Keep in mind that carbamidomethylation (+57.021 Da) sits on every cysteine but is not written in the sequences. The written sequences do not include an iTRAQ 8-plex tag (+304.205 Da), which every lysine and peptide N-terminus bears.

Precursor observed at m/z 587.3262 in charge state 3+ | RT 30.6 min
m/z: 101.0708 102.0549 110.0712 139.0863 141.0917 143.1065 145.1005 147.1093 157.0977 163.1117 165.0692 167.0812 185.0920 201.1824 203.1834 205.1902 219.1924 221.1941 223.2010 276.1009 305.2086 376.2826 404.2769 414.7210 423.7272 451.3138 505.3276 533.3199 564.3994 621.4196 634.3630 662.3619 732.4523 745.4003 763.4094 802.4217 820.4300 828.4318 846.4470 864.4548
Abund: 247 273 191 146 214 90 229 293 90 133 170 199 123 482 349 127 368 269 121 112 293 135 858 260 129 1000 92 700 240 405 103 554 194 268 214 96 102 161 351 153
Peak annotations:
* 451.3138 = y1
* 564.3994 = y2
* 621.4196 = y3
* 404.2769 = b1
* 533.3199 = b2
* 662.3619 = b3
* 763.4094 = b4
* 864.4548 = b5
* 732.4523 = y4-17
* 745.4003 = b4-18
* 846.4470 = b5-18
* 376.2826 = a1
* 505.3276 = a2
* 634.3630 = a3
* 276.1009 = int. M(+15.99)Q
* 101.0708 = imm Q
* 102.0549 = imm E
* 305.2086 = tag ion
Sequence: VEETTM(+15.99)QGLK (secure)
Modified residues: oxidation on M6 | Formula: C61[13C]14H130N18[15N]2O25S | Theoretical neutral mass: 1758.9647 Da | Intensity explained: 59% | Bonds covered: 8 of 9 | Measured neutral mass: 1758.957 Da | Order not fixed by the main ion series: M6-Q7

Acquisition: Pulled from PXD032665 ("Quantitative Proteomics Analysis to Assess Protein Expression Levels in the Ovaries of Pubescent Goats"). The sample originates from Capra hircus. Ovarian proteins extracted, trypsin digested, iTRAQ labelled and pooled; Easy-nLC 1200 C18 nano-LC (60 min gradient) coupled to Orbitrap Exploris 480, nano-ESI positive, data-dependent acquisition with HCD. Sample details: strain: Anhui white goat; material: ovary; itraq mix: prepubertal and pubertal ovaries. Proteolysis was carried out with trypsin.